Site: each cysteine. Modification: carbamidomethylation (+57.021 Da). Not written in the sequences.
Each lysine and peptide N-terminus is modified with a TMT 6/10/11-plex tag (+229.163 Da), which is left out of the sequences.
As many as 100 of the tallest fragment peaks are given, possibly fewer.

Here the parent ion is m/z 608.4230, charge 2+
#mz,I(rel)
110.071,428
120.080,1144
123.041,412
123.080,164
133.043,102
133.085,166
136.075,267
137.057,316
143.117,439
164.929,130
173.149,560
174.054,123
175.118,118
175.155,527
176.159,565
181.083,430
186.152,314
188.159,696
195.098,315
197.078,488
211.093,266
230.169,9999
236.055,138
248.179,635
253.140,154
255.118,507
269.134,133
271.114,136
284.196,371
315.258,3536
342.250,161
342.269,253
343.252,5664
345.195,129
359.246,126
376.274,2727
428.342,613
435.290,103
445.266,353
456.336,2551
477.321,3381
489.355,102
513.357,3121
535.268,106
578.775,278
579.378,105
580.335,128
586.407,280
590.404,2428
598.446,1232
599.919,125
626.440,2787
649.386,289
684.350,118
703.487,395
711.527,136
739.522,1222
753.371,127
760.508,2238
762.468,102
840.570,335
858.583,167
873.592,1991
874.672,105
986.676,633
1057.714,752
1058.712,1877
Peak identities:
y1 +K	376.274
y2 +T	477.321
y3 +I	590.404
y4 +I	703.487
y5 +G	760.508
y6 +L	873.592
b1 +L	343.252
b2 +L	456.336
b3 +G	513.357
b4 +I	626.440
b5 +I	739.522
b6 +T	840.570
y1-NH3	359.246
a1	315.258
a2	428.342
a4	598.446
a5	711.527
internal-LGI	284.196
cleaved tag	230.169
Leading candidate: LLGIITK
Estimated confidence: 95%
Modifications: only the fixed ones
Chemical formula: C52[13C]8H108N10[15N]2O13
Theoretical neutral mass: 1214.8368 Da
Precursor mass error: -4.4 ppm
Bond coverage: 6 of 6
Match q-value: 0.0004
Neutral mass: 1214.831 Da

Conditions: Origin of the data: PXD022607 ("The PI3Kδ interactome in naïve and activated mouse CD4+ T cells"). The sample analysed here came from Mus musculus. Streptavidin pull-down of p110δ-AviTag or control from lysates; in-gel trypsin digestion; TMT10plex labelling; high-pH reversed-phase fractionation; nLC-MS/MS on Q Exactive Plus with HCD. Conditions of this sample: material: CD4+ T cell blasts; extract: streptavidin affinity purification; mixed: p110δ-AviTag vs control pull-down, unstimulated vs TCR-stimulated. Enzymatic digestion was performed using trypsin. Mass spectrometer Q Exactive Plus, fragmentation HCD.